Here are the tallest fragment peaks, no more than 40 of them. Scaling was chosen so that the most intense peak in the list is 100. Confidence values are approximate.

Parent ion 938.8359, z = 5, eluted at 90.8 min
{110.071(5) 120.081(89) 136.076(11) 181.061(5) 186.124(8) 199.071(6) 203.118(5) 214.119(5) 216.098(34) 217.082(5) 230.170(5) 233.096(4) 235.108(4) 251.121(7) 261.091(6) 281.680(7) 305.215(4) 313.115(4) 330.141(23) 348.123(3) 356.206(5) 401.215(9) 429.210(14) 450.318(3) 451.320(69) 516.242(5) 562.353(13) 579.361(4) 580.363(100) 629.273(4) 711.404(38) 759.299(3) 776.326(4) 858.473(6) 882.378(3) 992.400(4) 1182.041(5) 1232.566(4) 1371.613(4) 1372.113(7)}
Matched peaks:
mz,ion
580.36,y2+
120.08,Imm-F
451.32,y1+
711.40,y3+
216.10,b2+
330.14,b3+
429.21,b4+
562.35,y2-H2O+
136.08,Imm-Y
401.22,a4+
186.12,int. NV-CO
281.68,y2-H2O++
261.09,int. ME
199.07,b2-NH3+
858.47,y4+
110.07,Imm-H
356.21,y3++
217.08,int. ES
214.12,int. NV
516.24,b5+
776.33,b7+
313.12,b3-NH3+
629.27,b6-H2O+
233.10,int. ME-CO
305.22,cleaved tag
992.40,b9+
348.12,int. SME
759.30,b7-NH3+
Match: SQNVSMESEVYDTPENIVHGSGSQLFDHVAEC[Carbamidomethyl]LGDFMEK[TMTpro] - 0.90
Elemental formula: C194[13C]7H306N50[15N]2O71S3
Monoisotopic mass: 4689.1270 Da
Backbone bonds with an ion: 10 of 38
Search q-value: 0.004
Source protein: Hexokinase-1 (Hk1, P17710)
Location: 158-196
Species: Mus musculus
Precursor neutral mass: 4689.143 Da
Stretches of unproven order: S1-Q2, M6-E7, S8-E9, V10-D35

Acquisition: The study's record names Acyrthosiphon pisum and Mus musculus. Experimental condition: material: tissue membrane protein fraction (pooled TMT mix of six tissues); tmt channels: kidney, heart, brain, liver, brown adipose tissue, white adipose tissue (2 replicates each), tissue mixture; extract: SDC-ACE enriched de-palmitoylated peptides; method: TMTpro labelling, high pH RP fractionation, Orbitrap Exploris 480, HCD; fraction: high pH fraction 05. Digestion protease: trypsin. Fragmentation was done with HCD.